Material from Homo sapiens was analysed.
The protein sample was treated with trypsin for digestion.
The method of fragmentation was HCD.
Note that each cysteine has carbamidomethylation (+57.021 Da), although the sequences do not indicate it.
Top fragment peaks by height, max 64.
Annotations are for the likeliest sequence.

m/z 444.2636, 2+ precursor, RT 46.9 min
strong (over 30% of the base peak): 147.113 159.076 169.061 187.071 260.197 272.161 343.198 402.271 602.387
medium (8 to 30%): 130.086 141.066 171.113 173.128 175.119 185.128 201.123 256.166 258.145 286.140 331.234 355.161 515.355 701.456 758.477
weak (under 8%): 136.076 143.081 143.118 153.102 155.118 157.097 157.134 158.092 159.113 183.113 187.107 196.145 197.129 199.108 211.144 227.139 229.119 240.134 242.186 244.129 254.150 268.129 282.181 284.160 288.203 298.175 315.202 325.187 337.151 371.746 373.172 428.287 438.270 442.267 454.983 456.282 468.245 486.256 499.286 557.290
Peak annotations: 147.113 y1 +K, 260.197 y2 +L, 331.234 y3 +A, 402.271 y4 +A, 515.355 y5 +L, 602.387 y6 +S, 701.456 y7 +V, 758.477 y8 +G, 187.071 b2 +[Acetyl]-SG, 286.140 b3 +V, 373.172 b4 +S, 486.256 b5 +L, 557.290 b6 +A, 130.086 y1-NH3, 242.186 y2-H2O, 169.061 b2-H2O, 268.129 b3-H2O, 355.161 b4-H2O, 468.245 b5-H2O, 159.076 a2, 258.145 a3, 143.081 int AA, 157.097 int GV, 157.134 int LA-CO, 159.113 int VS-CO, 173.128 int SL-CO, 183.113 int SL-H2O, 185.128 int LA, 187.107 int VS, 201.123 int SL, 244.129 int GVS, 254.150 int SLA-H2O, 256.166 int LAA, 272.161 int SLA, 343.198 int SLAA
Candidates: {"[Acetyl]-SGVSLAALK": "99%"}
Modified residues: acetylation on the N-terminus
Precursor error: +0.3 ppm
Explained intensity: 84%
Bond coverage: 8 of 8
Neutral mass: 886.513 Da
Order not fixed by the main ion series: none